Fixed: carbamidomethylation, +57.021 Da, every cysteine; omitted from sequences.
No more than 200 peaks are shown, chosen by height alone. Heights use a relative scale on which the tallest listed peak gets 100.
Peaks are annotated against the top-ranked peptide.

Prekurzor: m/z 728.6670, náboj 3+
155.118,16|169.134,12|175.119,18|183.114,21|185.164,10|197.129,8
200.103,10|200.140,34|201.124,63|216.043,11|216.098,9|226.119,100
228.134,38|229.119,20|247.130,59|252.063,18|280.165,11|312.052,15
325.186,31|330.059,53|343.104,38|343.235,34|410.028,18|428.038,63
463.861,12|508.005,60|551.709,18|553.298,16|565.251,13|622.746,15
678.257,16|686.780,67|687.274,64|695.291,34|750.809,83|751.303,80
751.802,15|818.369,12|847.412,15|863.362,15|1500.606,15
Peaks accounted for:
247.13  y2 +DI
343.10  b2 +VY(ph)
551.71  b9²⁺
622.75  b11²⁺ +AA
686.78  b12²⁺ +Q
1500.61  b13 +Q
750.81  b13²⁺
863.36  b15²⁺ +PQ
229.12  y2-H2O
678.26  b12-NH3²⁺
325.19  internal PQV
553.30  internal PQVLD
216.04  immonium Y(ph)
Candidates:
1. VY(ph)AGNEHNHAAQQPQVLDI (0.90)
Modifications: phosphorylation on Y2 | Chemical formula: C91H139N28O33P | Precursor error: -0.2 ppm | Intensity explained: 32% | Stretches of unproven order: V1-Y2, A3-H9, P14-Q15, V16-L17, D18-I19

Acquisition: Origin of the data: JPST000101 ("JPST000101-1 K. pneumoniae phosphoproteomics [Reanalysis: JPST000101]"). The biological material was derived from Klebsiella pneumoniae. The sample: extract: phosphopeptide enrichment. The enzyme used for digestion was trypsin. Measured on TripleTOF 5600.